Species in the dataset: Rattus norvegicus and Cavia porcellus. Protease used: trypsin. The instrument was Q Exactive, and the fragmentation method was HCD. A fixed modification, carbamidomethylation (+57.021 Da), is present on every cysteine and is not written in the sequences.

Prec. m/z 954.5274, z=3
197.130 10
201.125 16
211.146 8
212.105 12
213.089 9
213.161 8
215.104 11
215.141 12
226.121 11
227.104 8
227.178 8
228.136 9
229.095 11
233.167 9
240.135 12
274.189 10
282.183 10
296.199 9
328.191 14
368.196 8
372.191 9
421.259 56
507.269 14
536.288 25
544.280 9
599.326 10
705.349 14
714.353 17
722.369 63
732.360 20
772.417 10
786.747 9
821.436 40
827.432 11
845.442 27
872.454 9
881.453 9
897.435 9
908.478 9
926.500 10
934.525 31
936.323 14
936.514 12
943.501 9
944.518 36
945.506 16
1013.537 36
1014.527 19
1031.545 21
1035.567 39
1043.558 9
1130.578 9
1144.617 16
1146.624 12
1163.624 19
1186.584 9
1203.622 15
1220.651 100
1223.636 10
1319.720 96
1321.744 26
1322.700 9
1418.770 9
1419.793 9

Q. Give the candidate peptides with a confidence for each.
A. KQDATSTIVSIANNVVGQTLVWDFVR
Confidence in the match: confident, 99%

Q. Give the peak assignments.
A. 274.189 [y2]; 421.259 [y3]; 536.288 [y4]; 722.369 [y5]; 821.436 [y6]; 934.525 [y7]; 1035.567 [y8]; 1163.624 [y9]; 1220.651 [y10]; 1319.720 [y11]; 1418.770 [y12]; 372.191 [b3]; 544.280 [b5]; 732.360 [b7]; 845.442 [b8]; 944.518 [b9]; 1031.545 [b10]; 1144.617 [b11]; 705.349 [y5-17]; 1203.622 [y10-17]; 240.135 [b2-17]; 714.353 [b7-18]; 827.432 [b8-18]; 926.500 [b9-18]; 1013.537 [b10-18]; 1014.527 [b10-17]; 507.269 [b10-18^2]; 599.326 [b12-18^2]; 197.130 [internal TI-18]; 201.125 [internal SI]; 213.161 [internal IV]; 215.141 [internal TI]; 229.095 [internal NN]

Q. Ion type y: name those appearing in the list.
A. y2, y3, y4, y5, y6, y7, y8, y9, y10, y11 and y12.

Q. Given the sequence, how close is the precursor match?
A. Error +18.2 ppm vs. calculated m/z 954.5100.

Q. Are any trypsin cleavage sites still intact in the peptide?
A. Missed cleavages: 1; C-terminal to K1.